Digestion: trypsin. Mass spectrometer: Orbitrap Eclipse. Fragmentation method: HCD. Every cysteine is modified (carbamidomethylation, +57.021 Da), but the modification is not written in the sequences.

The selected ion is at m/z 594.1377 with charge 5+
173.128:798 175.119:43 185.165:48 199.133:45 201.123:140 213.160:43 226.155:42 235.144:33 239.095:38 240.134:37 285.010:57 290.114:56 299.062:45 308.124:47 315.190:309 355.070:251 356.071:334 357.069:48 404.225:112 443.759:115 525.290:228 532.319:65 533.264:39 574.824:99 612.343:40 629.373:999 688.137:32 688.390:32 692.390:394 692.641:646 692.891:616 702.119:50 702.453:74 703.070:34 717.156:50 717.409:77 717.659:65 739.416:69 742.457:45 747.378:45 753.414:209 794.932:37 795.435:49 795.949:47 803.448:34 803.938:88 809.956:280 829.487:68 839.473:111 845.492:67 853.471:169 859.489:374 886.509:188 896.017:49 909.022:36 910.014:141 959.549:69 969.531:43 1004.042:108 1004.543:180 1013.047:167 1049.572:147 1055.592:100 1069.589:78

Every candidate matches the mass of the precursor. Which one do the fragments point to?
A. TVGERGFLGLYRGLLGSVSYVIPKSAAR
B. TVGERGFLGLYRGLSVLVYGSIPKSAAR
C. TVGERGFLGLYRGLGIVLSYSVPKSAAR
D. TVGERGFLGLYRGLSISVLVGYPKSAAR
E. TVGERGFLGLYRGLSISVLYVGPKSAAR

Chosen: B (TVGERGFLGLYRGLSVLVYGSIPKSAAR).

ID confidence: near certain
Ion assignments: 175.119: y1 | 404.225: y4 | 532.319: y5 | 629.373: y6 | 315.190: y6^2 | 742.457: y7 | 829.487: y8 | 886.509: y9 | 443.759: y9^2 | 1049.572: y10 | 525.290: y10^2 | 574.824: y11^2 | 703.070: y20^3 | 201.123: b2 | 747.378: b7 | 803.938: b15^2 | 853.471: b16^2 | 910.014: b17^2 | 959.549: b18^2 | 1069.589: b20^2 | 612.343: y6-17 | 240.134: b3-18 | 794.932: b15-18^2 | 173.128: a2 | 185.165: internal VL-28 | 213.160: internal VL | 226.155: internal PK | 290.114: internal YGS-18 | 308.124: internal YGS | 795.435: b15-18^2+i